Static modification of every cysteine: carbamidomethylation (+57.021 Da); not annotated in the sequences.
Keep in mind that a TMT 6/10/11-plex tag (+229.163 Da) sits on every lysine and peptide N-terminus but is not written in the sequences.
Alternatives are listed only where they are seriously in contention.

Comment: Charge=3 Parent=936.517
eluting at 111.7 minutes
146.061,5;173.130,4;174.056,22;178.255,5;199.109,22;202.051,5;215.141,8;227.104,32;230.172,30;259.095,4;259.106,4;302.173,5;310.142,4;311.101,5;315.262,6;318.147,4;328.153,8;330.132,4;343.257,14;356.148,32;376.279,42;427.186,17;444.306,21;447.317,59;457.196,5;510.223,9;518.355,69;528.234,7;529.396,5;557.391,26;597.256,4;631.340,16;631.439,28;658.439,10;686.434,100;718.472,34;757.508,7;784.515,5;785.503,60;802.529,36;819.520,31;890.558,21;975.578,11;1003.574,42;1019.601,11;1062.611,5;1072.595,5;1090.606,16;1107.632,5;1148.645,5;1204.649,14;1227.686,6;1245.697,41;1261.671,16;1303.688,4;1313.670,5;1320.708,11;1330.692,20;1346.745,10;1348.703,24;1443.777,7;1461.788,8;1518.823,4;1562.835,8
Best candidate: LTLEVW(+31.99)SNGSITPEEATSLAAK (highly likely)
Chemical formula: C118[13C]8H205N27[15N]2O42
Calculated mass: 2806.5006 Da
Organism: Desulfitobacterium hafniense
Observed mass: 2806.529 Da
Labelled peaks: y1 at 376.279; y2 at 447.317; y3 at 518.355; y4 at 631.439; y5 at 718.472; y6 at 819.520; y7 at 890.558; y8 at 1019.601; y9 at 1148.645; y10 at 1245.697; y11 at 1346.745; b1 at 343.257; b2 at 444.306; b3 at 557.391; b4 at 686.434; b5 at 785.503; b6 at 1003.574; b7 at 1090.606; b8 at 1204.649; b9 at 1261.671; b10 at 1348.703; b11 at 1461.788; b12 at 1562.835; y10-H2O at 1227.686; b7-H2O at 1072.595; b10-H2O at 1330.692; b11-H2O at 1443.777; a1 at 315.262; a3 at 529.396; a4 at 658.439; a5 at 757.508; a6 at 975.578; a7 at 1062.611; a10 at 1320.708; internal TP at 199.109; internal TL at 215.141; internal PE at 227.104; internal EE at 259.095; internal SNG at 259.106; internal SIT at 302.173; internal TPE-H2O at 310.142; internal VW(+31.99) at 318.147; internal TPE at 328.153; internal EEA at 330.132; internal PEE at 356.148; internal PEEA at 427.186; internal TPEE at 457.196; internal PEEAT at 528.234; tag ion at 230.172

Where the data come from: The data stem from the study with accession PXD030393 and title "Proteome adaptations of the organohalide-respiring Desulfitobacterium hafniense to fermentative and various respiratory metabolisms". The sample was obtained from Desulfitobacterium hafniense DCB-2. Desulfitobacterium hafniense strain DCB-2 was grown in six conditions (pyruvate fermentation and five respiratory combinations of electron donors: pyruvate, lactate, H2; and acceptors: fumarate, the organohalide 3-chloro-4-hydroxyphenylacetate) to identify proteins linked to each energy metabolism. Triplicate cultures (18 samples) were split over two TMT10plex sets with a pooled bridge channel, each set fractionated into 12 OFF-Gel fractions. Peptides were produced with trypsin as the protease. Instrument: Orbitrap Fusion Lumos; fragmentation: HCD.